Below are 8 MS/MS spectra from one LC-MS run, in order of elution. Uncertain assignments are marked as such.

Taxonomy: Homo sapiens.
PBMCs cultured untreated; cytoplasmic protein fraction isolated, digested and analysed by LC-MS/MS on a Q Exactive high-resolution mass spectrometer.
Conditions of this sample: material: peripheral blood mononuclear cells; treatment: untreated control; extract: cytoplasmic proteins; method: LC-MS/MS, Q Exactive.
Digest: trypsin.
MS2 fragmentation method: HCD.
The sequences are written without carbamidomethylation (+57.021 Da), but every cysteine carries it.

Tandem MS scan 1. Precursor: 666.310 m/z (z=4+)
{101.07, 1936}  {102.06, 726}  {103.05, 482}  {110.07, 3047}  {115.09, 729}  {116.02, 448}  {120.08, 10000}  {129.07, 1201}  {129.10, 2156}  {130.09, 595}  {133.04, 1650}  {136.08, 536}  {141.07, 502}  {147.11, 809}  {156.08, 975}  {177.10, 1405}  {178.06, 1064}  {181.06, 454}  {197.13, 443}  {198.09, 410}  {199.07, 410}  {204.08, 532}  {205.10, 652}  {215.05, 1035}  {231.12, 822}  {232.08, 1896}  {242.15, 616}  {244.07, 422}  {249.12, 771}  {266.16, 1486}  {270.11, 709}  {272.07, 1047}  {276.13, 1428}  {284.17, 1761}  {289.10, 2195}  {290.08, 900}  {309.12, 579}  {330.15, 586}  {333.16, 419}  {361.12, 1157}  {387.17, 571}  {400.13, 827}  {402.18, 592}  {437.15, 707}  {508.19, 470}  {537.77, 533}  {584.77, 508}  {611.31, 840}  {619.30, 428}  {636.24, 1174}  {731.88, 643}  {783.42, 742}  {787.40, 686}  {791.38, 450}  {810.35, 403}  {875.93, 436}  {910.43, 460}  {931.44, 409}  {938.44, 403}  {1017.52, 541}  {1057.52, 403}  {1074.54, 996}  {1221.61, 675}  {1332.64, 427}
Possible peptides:
1. ACEFAGFQCQIQFGPHNEQKHK with an M+1 precursor (0.90)
Mods: only the fixed ones
Chemical formula: C116H169N35O34S2
From protein: Talin-1 (TLN1, Q9Y490)
Order not fixed by the main ion series: A1-C2, A5-G6, F7-Q8, C9-Q10, I11-Q12, P15-K20
Fragment ions:
{101.07, 1936} [immonium Q]  {102.06, 726} [immonium E]  {103.05, 482} [?]  {110.07, 3047} [immonium H]  {115.09, 729} [?]  {116.02, 448} [?]  {120.08, 10000} [immonium F]  {129.07, 1201} [internal AG]  {129.10, 2156} [y1-H2O]  {130.09, 595} [y1-NH3]  {133.04, 1650} [immonium C(cam)]  {136.08, 536} [?]  {141.07, 502} [?]  {147.11, 809} [y1]  {156.08, 975} [?]  {177.10, 1405} [internal GF-CO]  {178.06, 1064} [?]  {181.06, 454} [?]  {197.13, 443} [?]  {198.09, 410} [?]  {199.07, 410} [?]  {204.08, 532} [a2]  {205.10, 652} [internal GF]  {215.05, 1035} [?]  {231.12, 822} [?]  {232.08, 1896} [b2]  {242.15, 616} [internal QI]  {244.07, 422} [?]  {249.12, 771} [?]  {266.16, 1486} [y2-H2O]  {270.11, 709} [?]  {272.07, 1047} [internal CE-H2O]  {276.13, 1428} [internal FQ]  {284.17, 1761} [y2]  {289.10, 2195} [internal QC]  {290.08, 900} [internal CE]  {309.12, 579} [?]  {330.15, 586} [?]  {333.16, 419} [internal GFQ]  {361.12, 1157} [b3]  {387.17, 571} [?]  {400.13, 827} [?]  {402.18, 592} [internal CQI]  {437.15, 707} [internal CEF]  {508.19, 470} [b4]  {537.77, 533} [y9++]  {584.77, 508} [?]  {611.31, 840} [y10++]  {619.30, 428} [?]  {636.24, 1174} [b6]  {731.88, 643} [y12++]  {783.42, 742} [?]  {787.40, 686} [y13-NH3++]  {791.38, 450} [?]  {810.35, 403} [?]  {875.93, 436} [y14++]  {910.43, 460} [?]  {931.44, 409} [y15-NH3++]  {938.44, 403} [?]  {1017.52, 541} [y8]  {1057.52, 403} [y9-NH3]  {1074.54, 996} [y9]  {1221.61, 675} [y10]  {1332.64, 427} [y11-NH3]

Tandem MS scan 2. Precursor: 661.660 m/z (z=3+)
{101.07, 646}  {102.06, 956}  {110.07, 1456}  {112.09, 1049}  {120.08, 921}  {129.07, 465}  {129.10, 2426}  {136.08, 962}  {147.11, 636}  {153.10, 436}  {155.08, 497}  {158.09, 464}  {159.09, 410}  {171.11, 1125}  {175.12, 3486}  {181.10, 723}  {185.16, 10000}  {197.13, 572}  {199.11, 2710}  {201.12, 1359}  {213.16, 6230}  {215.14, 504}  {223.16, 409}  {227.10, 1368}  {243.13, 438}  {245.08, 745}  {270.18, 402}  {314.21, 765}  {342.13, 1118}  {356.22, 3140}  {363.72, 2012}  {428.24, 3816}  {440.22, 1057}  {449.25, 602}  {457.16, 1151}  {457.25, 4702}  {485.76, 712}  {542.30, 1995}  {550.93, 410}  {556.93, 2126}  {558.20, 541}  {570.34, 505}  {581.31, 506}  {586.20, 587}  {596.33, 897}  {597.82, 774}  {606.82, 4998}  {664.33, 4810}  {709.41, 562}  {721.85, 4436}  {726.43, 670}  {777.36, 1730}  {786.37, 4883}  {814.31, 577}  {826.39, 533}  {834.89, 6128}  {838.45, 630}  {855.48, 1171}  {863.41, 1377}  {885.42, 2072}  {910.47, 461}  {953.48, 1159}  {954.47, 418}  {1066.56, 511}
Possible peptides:
1. LVTPEDDELDELRPGQR with an M+1 precursor (0.90)
Mods: none
Chemical formula: C83H136N24O32
From protein: Protein VAC14 homolog (VAC14, Q08AM6)
Order not fixed by the main ion series: L1-V2, L12-R13, P14-Q16
Fragment ions:
{101.07, 646} [immonium Q]  {102.06, 956} [immonium E]  {110.07, 1456} [?]  {112.09, 1049} [immonium R-NH3]  {120.08, 921} [?]  {129.07, 465} [?]  {129.10, 2426} [?]  {136.08, 962} [?]  {147.11, 636} [?]  {153.10, 436} [?]  {155.08, 497} [internal PG]  {158.09, 464} [y1-NH3]  {159.09, 410} [?]  {171.11, 1125} [internal TP-CO]  {175.12, 3486} [y1]  {181.10, 723} [internal TP-H2O]  {185.16, 10000} [a2]  {197.13, 572} [?]  {199.11, 2710} [internal TP]  {201.12, 1359} [internal VT]  {213.16, 6230} [b2]  {215.14, 504} [internal EL-CO]  {223.16, 409} [?]  {227.10, 1368} [internal PE]  {243.13, 438} [internal EL]  {245.08, 745} [internal ED]  {270.18, 402} [?]  {314.21, 765} [b3]  {342.13, 1118} [internal PED]  {356.22, 3140} [?]  {363.72, 2012} [y6++]  {428.24, 3816} [y7++]  {440.22, 1057} [y4-NH3]  {449.25, 602} [?]  {457.16, 1151} [internal PEDD]  {457.25, 4702} [y4]  {485.76, 712} [y8++]  {542.30, 1995} [y9++]  {550.93, 410} [?]  {556.93, 2126} [y14+++]  {558.20, 541} [?]  {570.34, 505} [?]  {581.31, 506} [?]  {586.20, 587} [internal PEDDE]  {596.33, 897} [?]  {597.82, 774} [y10-H2O++]  {606.82, 4998} [y10++]  {664.33, 4810} [y11++]  {709.41, 562} [y6-NH3]  {721.85, 4436} [y12++]  {726.43, 670} [y6]  {777.36, 1730} [y13-H2O++]  {786.37, 4883} [y13++]  {814.31, 577} [?]  {826.39, 533} [y14-NH3++]  {834.89, 6128} [y14++]  {838.45, 630} [y7-NH3]  {855.48, 1171} [y7]  {863.41, 1377} [?]  {885.42, 2072} [y15++]  {910.47, 461} [?]  {953.48, 1159} [y8-NH3]  {954.47, 418} [?]  {1066.56, 511} [y9-NH3]

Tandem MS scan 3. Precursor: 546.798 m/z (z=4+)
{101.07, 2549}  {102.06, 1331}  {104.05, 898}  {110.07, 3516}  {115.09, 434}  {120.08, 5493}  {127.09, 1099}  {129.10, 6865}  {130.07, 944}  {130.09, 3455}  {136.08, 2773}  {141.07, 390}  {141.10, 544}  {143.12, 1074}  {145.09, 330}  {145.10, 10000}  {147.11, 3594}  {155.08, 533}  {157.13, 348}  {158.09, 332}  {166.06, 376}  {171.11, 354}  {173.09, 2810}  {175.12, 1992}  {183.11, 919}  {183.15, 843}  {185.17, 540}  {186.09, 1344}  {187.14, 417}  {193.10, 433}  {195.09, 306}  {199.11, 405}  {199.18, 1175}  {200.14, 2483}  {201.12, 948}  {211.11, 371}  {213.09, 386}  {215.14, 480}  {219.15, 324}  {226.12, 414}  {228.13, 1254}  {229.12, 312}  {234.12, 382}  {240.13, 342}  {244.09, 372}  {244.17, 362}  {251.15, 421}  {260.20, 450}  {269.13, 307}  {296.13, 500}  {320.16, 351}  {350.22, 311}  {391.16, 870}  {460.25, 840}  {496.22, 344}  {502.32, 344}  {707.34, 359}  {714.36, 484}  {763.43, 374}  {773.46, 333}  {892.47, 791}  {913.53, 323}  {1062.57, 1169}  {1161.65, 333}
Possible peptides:
1. TANLTGHAEKVGIENFELLK (0.90)
Mods: none
Chemical formula: C97H158N26O31
From protein: Ribosomal protein S6 kinase alpha-5 (RPS6KA5, O75582)
Order not fixed by the main ion series: T1-A2, N3-K10, G12-I13, N15-F16
Fragment ions:
{101.07, 2549} [?]  {102.06, 1331} [immonium E]  {104.05, 898} [?]  {110.07, 3516} [immonium H]  {115.09, 434} [?]  {120.08, 5493} [immonium F]  {127.09, 1099} [?]  {129.10, 6865} [y1-H2O]  {130.07, 944} [?]  {130.09, 3455} [y1-NH3]  {136.08, 2773} [?]  {141.07, 390} [?]  {141.10, 544} [?]  {143.12, 1074} [internal GI-CO]  {145.09, 330} [?]  {145.10, 10000} [a2]  {147.11, 3594} [y1]  {155.08, 533} [b2-H2O]  {157.13, 348} [?]  {158.09, 332} [internal AN-CO]  {166.06, 376} [?]  {171.11, 354} [internal GI]  {173.09, 2810} [b2]  {175.12, 1992} [?]  {183.11, 919} [?]  {183.15, 843} [?]  {185.17, 540} [?]  {186.09, 1344} [internal AN]  {187.14, 417} [y3++]  {193.10, 433} [?]  {195.09, 306} [?]  {199.11, 405} [?]  {199.18, 1175} [?]  {200.14, 2483} [internal NL-CO]  {201.12, 948} [?]  {211.11, 371} [?]  {213.09, 386} [?]  {215.14, 480} [internal LT]  {219.15, 324} [?]  {226.12, 414} [?]  {228.13, 1254} [internal NL]  {229.12, 312} [?]  {234.12, 382} [?]  {240.13, 342} [?]  {244.09, 372} [internal EN]  {244.17, 362} [?]  {251.15, 421} [?]  {260.20, 450} [y2]  {269.13, 307} [b3-H2O]  {296.13, 500} [internal TGH]  {320.16, 351} [?]  {350.22, 311} [?]  {391.16, 870} [internal ENF]  {460.25, 840} [?]  {496.22, 344} [?]  {502.32, 344} [y4]  {707.34, 359} [?]  {714.36, 484} [?]  {763.43, 374} [y6]  {773.46, 333} [?]  {892.47, 791} [y7]  {913.53, 323} [?]  {1062.57, 1169} [y9]  {1161.65, 333} [y10]

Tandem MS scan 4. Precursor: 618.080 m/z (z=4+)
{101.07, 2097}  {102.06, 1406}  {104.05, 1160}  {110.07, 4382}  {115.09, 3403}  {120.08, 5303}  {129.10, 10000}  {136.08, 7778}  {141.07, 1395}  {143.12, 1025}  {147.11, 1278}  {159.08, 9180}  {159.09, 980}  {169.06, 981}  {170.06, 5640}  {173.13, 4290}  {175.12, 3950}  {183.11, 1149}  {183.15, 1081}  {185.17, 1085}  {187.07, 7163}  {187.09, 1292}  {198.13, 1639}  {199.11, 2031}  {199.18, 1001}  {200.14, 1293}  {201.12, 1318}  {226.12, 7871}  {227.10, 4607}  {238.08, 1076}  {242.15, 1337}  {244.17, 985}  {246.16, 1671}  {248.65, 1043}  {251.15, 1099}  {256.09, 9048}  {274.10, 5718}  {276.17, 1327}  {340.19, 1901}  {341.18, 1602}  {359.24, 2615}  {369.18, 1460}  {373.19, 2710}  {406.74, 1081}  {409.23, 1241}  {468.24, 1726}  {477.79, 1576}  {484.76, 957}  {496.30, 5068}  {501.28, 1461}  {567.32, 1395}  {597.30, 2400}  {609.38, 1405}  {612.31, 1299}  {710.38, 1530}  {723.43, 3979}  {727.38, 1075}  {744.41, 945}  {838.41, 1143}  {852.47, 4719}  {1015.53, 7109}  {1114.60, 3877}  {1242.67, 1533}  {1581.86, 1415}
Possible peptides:
1. DASIPQFKPEIQVYENIHLAR with an M+1 precursor (0.90)
Mods: none
Chemical formula: C112H174N30O33
From protein: Lymphocyte antigen 6 complex locus protein G6f (LY6G6F, Q5SQ64)
Order not fixed by the main ion series: D1-A2, I4-I11
Fragment ions:
{101.07, 2097} [immonium Q]  {102.06, 1406} [immonium E]  {104.05, 1160} [?]  {110.07, 4382} [immonium H]  {115.09, 3403} [?]  {120.08, 5303} [immonium F]  {129.10, 10000} [?]  {136.08, 7778} [immonium Y]  {141.07, 1395} [?]  {143.12, 1025} [?]  {147.11, 1278} [?]  {159.08, 9180} [a2]  {159.09, 980} [?]  {169.06, 981} [b2-H2O]  {170.06, 5640} [?]  {173.13, 4290} [internal SI-CO]  {175.12, 3950} [y1]  {183.11, 1149} [internal SI-H2O]  {183.15, 1081} [?]  {185.17, 1085} [?]  {187.07, 7163} [b2]  {187.09, 1292} [?]  {198.13, 1639} [internal PQ-CO]  {199.11, 2031} [internal PE-CO]  {199.18, 1001} [?]  {200.14, 1293} [?]  {201.12, 1318} [internal SI]  {226.12, 7871} [internal PQ]  {227.10, 4607} [internal PE]  {238.08, 1076} [?]  {242.15, 1337} [internal IQ]  {244.17, 985} [?]  {246.16, 1671} [y2]  {248.65, 1043} [y4++]  {251.15, 1099} [internal IH]  {256.09, 9048} [b3-H2O]  {274.10, 5718} [b3]  {276.17, 1327} [internal FK]  {340.19, 1901} [internal PEI]  {341.18, 1602} [?]  {359.24, 2615} [y3]  {369.18, 1460} [b4-H2O]  {373.19, 2710} [internal PQF]  {406.74, 1081} [?]  {409.23, 1241} [?]  {468.24, 1726} [internal PEIQ]  {477.79, 1576} [?]  {484.76, 957} [?]  {496.30, 5068} [y4]  {501.28, 1461} [internal PQFK]  {567.32, 1395} [internal PEIQV]  {597.30, 2400} [?]  {609.38, 1405} [y5]  {612.31, 1299} [?]  {710.38, 1530} [?]  {723.43, 3979} [y6]  {727.38, 1075} [internal PQFKPE]  {744.41, 945} [?]  {838.41, 1143} [?]  {852.47, 4719} [y7]  {1015.53, 7109} [y8]  {1114.60, 3877} [y9]  {1242.67, 1533} [y10]  {1581.86, 1415} [?]

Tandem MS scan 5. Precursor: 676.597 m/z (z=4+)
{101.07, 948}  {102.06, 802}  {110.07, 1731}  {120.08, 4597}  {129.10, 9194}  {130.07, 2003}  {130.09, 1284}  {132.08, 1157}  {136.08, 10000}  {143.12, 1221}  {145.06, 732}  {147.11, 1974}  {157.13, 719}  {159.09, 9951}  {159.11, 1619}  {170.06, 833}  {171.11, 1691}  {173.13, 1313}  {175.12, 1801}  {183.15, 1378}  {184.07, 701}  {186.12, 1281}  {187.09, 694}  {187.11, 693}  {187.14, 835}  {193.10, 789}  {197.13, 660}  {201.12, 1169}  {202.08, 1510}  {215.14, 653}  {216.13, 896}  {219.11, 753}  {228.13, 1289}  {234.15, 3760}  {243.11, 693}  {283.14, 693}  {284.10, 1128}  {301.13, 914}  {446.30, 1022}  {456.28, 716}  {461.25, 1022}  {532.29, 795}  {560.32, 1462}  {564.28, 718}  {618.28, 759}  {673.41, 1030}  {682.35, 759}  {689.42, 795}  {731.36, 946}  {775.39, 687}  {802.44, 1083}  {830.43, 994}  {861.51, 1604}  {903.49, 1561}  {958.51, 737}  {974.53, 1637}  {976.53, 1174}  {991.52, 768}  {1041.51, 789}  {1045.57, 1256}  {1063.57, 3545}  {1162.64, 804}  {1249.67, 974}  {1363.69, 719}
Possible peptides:
1. IGSGKFSLSGGYWNSVSDTAKDLVSK (0.99)
Mods: none
Chemical formula: C120H187N31O40
From protein: Ribosomal protein S6 kinase alpha-3 (RPS6KA3, P51812)
Order not fixed by the main ion series: I1-G2, S3-G11, T19-A20, K21-D22, L23-V24
Fragment ions:
{101.07, 948} [?]  {102.06, 802} [?]  {110.07, 1731} [?]  {120.08, 4597} [immonium F]  {129.10, 9194} [y1-H2O]  {130.07, 2003} [?]  {130.09, 1284} [y1-NH3]  {132.08, 1157} [?]  {136.08, 10000} [immonium Y]  {143.12, 1221} [a2]  {145.06, 732} [internal GS]  {147.11, 1974} [y1]  {157.13, 719} [?]  {159.09, 9951} [immonium W]  {159.11, 1619} [internal SV-CO]  {170.06, 833} [?]  {171.11, 1691} [b2]  {173.13, 1313} [internal SL-CO]  {175.12, 1801} [?]  {183.15, 1378} [?]  {184.07, 701} [internal NS-H2O]  {186.12, 1281} [internal GK]  {187.09, 694} [?]  {187.11, 693} [internal SV]  {187.14, 835} [?]  {193.10, 789} [?]  {197.13, 660} [?]  {201.12, 1169} [internal SL]  {202.08, 1510} [internal NS]  {215.14, 653} [y4-NH3++]  {216.13, 896} [y2-H2O]  {219.11, 753} [?]  {228.13, 1289} [?]  {234.15, 3760} [y2]  {243.11, 693} [?]  {283.14, 693} [?]  {284.10, 1128} [?]  {301.13, 914} [?]  {446.30, 1022} [y4]  {456.28, 716} [internal KDLV]  {461.25, 1022} [?]  {532.29, 795} [y10++]  {560.32, 1462} [?]  {564.28, 718} [?]  {618.28, 759} [?]  {673.41, 1030} [?]  {682.35, 759} [y13++]  {689.42, 795} [y6]  {731.36, 946} [?]  {775.39, 687} [y14++]  {802.44, 1083} [?]  {830.43, 994} [?]  {861.51, 1604} [y8]  {903.49, 1561} [?]  {958.51, 737} [?]  {974.53, 1637} [?]  {976.53, 1174} [y9]  {991.52, 768} [b11]  {1041.51, 789} [?]  {1045.57, 1256} [y10-H2O]  {1063.57, 3545} [y10]  {1162.64, 804} [y11]  {1249.67, 974} [y12]  {1363.69, 719} [y13]

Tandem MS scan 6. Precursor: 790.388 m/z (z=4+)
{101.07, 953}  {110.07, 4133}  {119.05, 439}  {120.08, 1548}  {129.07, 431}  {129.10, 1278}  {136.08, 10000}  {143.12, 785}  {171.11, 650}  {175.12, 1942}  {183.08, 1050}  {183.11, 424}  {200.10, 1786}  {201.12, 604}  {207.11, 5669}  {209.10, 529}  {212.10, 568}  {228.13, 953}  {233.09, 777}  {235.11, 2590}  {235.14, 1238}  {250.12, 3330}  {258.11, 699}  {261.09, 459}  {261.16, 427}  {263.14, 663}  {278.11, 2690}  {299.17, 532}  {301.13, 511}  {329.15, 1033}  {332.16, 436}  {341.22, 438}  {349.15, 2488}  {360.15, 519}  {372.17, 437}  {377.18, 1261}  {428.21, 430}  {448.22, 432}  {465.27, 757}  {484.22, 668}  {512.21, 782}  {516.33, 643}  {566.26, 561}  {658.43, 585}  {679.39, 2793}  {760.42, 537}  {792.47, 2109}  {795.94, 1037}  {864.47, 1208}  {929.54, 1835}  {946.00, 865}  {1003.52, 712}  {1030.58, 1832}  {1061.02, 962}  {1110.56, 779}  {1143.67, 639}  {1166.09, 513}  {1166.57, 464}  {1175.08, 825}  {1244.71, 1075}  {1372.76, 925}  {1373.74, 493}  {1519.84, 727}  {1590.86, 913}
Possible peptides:
1. AYNYVAQEVDDYHAFQTLTHIYNKVR (0.99)
Mods: none
Chemical formula: C144H208N38O43
From protein: UDP-glucose:glycoprotein glucosyltransferase 1 (UGGT1, Q9NYU2)
Order not fixed by the main ion series: A1-Y2, V5-Q7, N23-V25
Fragment ions:
{101.07, 953} [immonium Q]  {110.07, 4133} [immonium H]  {119.05, 439} [?]  {120.08, 1548} [immonium F]  {129.07, 431} [?]  {129.10, 1278} [?]  {136.08, 10000} [immonium Y]  {143.12, 785} [internal VA-CO]  {171.11, 650} [internal VA]  {175.12, 1942} [y1]  {183.08, 1050} [?]  {183.11, 424} [?]  {200.10, 1786} [internal AQ]  {201.12, 604} [?]  {207.11, 5669} [a2]  {209.10, 529} [internal HA]  {212.10, 568} [?]  {228.13, 953} [?]  {233.09, 777} [?]  {235.11, 2590} [b2]  {235.14, 1238} [internal YV-CO]  {250.12, 3330} [internal YN-CO]  {258.11, 699} [internal QE]  {261.09, 459} [?]  {261.16, 427} [?]  {263.14, 663} [internal YV]  {278.11, 2690} [internal YN]  {299.17, 532} [internal VAQ]  {301.13, 511} [internal YH]  {329.15, 1033} [internal AQE]  {332.16, 436} [?]  {341.22, 438} [?]  {349.15, 2488} [b3]  {360.15, 519} [?]  {372.17, 437} [internal YHA]  {377.18, 1261} [internal NYV]  {428.21, 430} [internal VAQE]  {448.22, 432} [internal NYVA]  {465.27, 757} [y7++]  {484.22, 668} [a4]  {512.21, 782} [b4]  {516.33, 643} [y4]  {566.26, 561} [?]  {658.43, 585} [?]  {679.39, 2793} [y5]  {760.42, 537} [y12++]  {792.47, 2109} [y6]  {795.94, 1037} [y13++]  {864.47, 1208} [y14++]  {929.54, 1835} [y7]  {946.00, 865} [y15++]  {1003.52, 712} [y16++]  {1030.58, 1832} [y8]  {1061.02, 962} [y17++]  {1110.56, 779} [y18++]  {1143.67, 639} [y9]  {1166.09, 513} [y19-H2O++]  {1166.57, 464} [y19-NH3++]  {1175.08, 825} [y19++]  {1244.71, 1075} [y10]  {1372.76, 925} [y11]  {1373.74, 493} [?]  {1519.84, 727} [y12]  {1590.86, 913} [y13]

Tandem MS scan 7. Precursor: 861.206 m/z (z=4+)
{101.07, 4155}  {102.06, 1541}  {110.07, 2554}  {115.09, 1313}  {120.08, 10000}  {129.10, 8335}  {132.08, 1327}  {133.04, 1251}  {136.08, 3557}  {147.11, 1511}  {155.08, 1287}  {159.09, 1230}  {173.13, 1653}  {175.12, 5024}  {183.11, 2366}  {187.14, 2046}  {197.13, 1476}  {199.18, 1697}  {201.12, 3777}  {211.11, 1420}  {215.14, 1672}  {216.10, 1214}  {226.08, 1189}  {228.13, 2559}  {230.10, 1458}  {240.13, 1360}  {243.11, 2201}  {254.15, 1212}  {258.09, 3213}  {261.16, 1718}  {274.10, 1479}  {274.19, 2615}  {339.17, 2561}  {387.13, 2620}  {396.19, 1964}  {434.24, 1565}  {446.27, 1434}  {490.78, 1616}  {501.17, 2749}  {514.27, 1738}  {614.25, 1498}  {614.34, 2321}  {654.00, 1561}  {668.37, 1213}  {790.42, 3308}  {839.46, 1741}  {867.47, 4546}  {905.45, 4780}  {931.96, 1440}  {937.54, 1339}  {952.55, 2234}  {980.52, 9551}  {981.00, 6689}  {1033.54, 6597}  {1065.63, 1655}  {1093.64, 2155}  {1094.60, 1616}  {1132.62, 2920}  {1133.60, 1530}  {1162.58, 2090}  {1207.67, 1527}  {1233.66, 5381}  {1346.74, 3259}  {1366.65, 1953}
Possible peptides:
1. LSQERPGVLLNQFPCENLLTVKDCLASIAR (0.99)
Mods: only the fixed ones
Chemical formula: C149H249N43O46S2
From protein: Tubulin--tyrosine ligase-like protein 12 (TTLL12, Q14166)
Order not fixed by the main ion series: L1-S2, Q3-V8, C15-L18, C24-A26, S27-A29
Fragment ions:
{101.07, 4155} [immonium Q]  {102.06, 1541} [immonium E]  {110.07, 2554} [?]  {115.09, 1313} [?]  {120.08, 10000} [immonium F]  {129.10, 8335} [?]  {132.08, 1327} [?]  {133.04, 1251} [immonium C(cam)]  {136.08, 3557} [?]  {147.11, 1511} [?]  {155.08, 1287} [?]  {159.09, 1230} [?]  {173.13, 1653} [a2]  {175.12, 5024} [y1]  {183.11, 2366} [b2-H2O]  {187.14, 2046} [?]  {197.13, 1476} [?]  {199.18, 1697} [?]  {201.12, 3777} [b2]  {211.11, 1420} [?]  {215.14, 1672} [?]  {216.10, 1214} [?]  {226.08, 1189} [?]  {228.13, 2559} [?]  {230.10, 1458} [?]  {240.13, 1360} [?]  {243.11, 2201} [?]  {254.15, 1212} [internal PGV]  {258.09, 3213} [?]  {261.16, 1718} [?]  {274.10, 1479} [?]  {274.19, 2615} [?]  {339.17, 2561} [?]  {387.13, 2620} [internal PCE]  {396.19, 1964} [?]  {434.24, 1565} [b8++]  {446.27, 1434} [y4]  {490.78, 1616} [b9++]  {501.17, 2749} [internal PCEN]  {514.27, 1738} [?]  {614.25, 1498} [?]  {614.34, 2321} [?]  {654.00, 1561} [y17+++]  {668.37, 1213} [b12++]  {790.42, 3308} [y7]  {839.46, 1741} [?]  {867.47, 4546} [b8]  {905.45, 4780} [y8]  {931.96, 1440} [y16++]  {937.54, 1339} [?]  {952.55, 2234} [?]  {980.52, 9551} [?]  {981.00, 6689} [?]  {1033.54, 6597} [y9]  {1065.63, 1655} [?]  {1093.64, 2155} [b10]  {1094.60, 1616} [?]  {1132.62, 2920} [y10]  {1133.60, 1530} [?]  {1162.58, 2090} [?]  {1207.67, 1527} [b11]  {1233.66, 5381} [y11]  {1346.74, 3259} [y12]  {1366.65, 1953} [?]

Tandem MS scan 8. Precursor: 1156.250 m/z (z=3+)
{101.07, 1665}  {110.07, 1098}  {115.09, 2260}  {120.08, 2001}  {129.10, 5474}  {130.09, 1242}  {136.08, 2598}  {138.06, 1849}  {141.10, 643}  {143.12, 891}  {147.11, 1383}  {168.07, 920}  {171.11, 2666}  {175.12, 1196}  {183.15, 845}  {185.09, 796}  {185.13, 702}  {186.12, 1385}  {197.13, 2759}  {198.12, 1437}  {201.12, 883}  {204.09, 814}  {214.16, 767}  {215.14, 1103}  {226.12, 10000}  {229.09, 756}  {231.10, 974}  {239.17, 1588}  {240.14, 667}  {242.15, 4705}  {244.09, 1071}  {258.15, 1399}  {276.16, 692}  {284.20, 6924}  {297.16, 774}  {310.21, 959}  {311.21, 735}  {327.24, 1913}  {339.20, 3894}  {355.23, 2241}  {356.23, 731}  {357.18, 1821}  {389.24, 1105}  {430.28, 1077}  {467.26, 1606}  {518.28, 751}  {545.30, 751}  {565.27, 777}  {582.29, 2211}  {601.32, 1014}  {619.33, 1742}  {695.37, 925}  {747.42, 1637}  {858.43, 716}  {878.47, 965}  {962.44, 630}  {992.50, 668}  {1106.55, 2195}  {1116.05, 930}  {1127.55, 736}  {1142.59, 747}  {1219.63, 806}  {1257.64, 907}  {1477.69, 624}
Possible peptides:
1. LGLAPQIQDLYGKVDFTEEEINNMKTELEK with an M+1 precursor (0.35)
2. LGLAPQIQ[Deamidated]DLYGKVDFTEEEINNMKTELEK (0.30)
3. LGLAPQ[Deamidated]IQDLYGKVDFTEEEINNMKTELEK (0.20)
From protein: Ras GTPase-activating-like protein IQGAP1 (IQGAP1, P46940)
Fragment ions (best match):
{101.07, 1665} [immonium Q]  {110.07, 1098} [?]  {115.09, 2260} [?]  {120.08, 2001} [immonium F]  {129.10, 5474} [y1-H2O]  {130.09, 1242} [y1-NH3]  {136.08, 2598} [immonium Y]  {138.06, 1849} [?]  {141.10, 643} [?]  {143.12, 891} [a2]  {147.11, 1383} [y1]  {168.07, 920} [?]  {171.11, 2666} [b2]  {175.12, 1196} [?]  {183.15, 845} [?]  {185.09, 796} [?]  {185.13, 702} [?]  {186.12, 1385} [?]  {197.13, 2759} [?]  {198.12, 1437} [?]  {201.12, 883} [?]  {204.09, 814} [?]  {214.16, 767} [?]  {215.14, 1103} [?]  {226.12, 10000} [?]  {229.09, 756} [?]  {231.10, 974} [?]  {239.17, 1588} [?]  {240.14, 667} [?]  {242.15, 4705} [internal GLA]  {244.09, 1071} [?]  {258.15, 1399} [y2-H2O]  {276.16, 692} [y2]  {284.20, 6924} [b3]  {297.16, 774} [internal APQ]  {310.21, 959} [?]  {311.21, 735} [?]  {327.24, 1913} [a4]  {339.20, 3894} [internal PQI]  {355.23, 2241} [b4]  {356.23, 731} [?]  {357.18, 1821} [internal IQD]  {389.24, 1105} [y3]  {430.28, 1077} [?]  {467.26, 1606} [internal PQIQ]  {518.28, 751} [y4]  {545.30, 751} [?]  {565.27, 777} [?]  {582.29, 2211} [internal PQIQD]  {601.32, 1014} [y5-H2O]  {619.33, 1742} [y5]  {695.37, 925} [?]  {747.42, 1637} [y6]  {858.43, 716} [?]  {878.47, 965} [y7]  {962.44, 630} [?]  {992.50, 668} [?]  {1106.55, 2195} [y9]  {1116.05, 930} [?]  {1127.55, 736} [y19++]  {1142.59, 747} [?]  {1219.63, 806} [y10]  {1257.64, 907} [?]  {1477.69, 624} [?]